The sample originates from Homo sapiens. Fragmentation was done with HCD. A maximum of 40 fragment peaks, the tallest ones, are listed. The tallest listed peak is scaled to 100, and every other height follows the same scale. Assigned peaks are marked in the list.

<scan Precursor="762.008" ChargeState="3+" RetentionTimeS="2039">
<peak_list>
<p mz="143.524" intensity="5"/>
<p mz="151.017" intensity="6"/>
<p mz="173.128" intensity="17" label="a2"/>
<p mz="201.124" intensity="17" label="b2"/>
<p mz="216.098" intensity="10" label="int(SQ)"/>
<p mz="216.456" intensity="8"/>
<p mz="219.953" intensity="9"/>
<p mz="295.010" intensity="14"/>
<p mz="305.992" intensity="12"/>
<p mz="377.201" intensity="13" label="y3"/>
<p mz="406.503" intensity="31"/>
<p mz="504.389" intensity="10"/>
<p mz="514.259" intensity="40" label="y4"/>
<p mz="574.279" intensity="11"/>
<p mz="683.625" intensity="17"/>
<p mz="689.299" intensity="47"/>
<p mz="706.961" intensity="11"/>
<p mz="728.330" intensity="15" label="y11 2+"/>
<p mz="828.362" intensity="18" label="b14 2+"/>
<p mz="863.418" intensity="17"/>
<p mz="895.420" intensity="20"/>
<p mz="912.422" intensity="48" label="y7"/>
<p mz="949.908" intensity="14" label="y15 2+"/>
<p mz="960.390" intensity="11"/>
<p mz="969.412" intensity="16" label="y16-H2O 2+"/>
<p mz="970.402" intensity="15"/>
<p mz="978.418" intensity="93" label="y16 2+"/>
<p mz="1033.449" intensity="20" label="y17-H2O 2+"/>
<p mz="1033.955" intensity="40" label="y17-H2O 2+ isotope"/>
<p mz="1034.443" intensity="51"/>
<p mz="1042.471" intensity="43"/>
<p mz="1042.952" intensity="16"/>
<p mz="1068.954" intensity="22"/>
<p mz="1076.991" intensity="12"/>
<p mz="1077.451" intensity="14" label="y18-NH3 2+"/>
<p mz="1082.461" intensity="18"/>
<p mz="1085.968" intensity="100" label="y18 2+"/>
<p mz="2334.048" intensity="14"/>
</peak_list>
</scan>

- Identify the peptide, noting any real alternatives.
  - ISQGNEAEEREEPWDHTEK | 0.99